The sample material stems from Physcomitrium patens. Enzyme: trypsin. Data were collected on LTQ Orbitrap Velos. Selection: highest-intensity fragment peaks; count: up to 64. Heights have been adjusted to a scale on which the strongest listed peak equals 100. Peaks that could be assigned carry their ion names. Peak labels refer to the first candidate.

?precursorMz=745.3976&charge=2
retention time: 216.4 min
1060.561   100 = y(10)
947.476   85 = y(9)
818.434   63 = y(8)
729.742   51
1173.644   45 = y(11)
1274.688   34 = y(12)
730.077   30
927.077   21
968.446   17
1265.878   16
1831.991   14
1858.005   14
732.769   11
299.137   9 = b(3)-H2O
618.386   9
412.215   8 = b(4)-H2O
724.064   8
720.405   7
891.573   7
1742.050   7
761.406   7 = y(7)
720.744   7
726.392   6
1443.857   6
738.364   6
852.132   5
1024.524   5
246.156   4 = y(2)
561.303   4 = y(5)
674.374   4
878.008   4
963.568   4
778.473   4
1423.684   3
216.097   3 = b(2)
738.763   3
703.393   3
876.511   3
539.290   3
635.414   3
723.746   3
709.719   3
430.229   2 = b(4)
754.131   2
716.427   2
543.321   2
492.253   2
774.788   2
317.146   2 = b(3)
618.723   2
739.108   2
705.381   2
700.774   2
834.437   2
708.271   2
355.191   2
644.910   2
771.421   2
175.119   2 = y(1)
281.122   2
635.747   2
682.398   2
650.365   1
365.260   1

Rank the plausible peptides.
NTTLLEGSLSLDAR
Certainty: very strong, 99%

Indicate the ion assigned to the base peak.
It is y(10) at m/z 1060.561: the last 10 residues (LEGSLSLDAR), charge 1+.

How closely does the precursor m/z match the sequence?
Computed m/z 745.3965, giving +1.5 ppm error.

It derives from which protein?
Outer envelope pore protein 24, chloroplastic (LOC112286975, A9SX44), residues 97 to 110.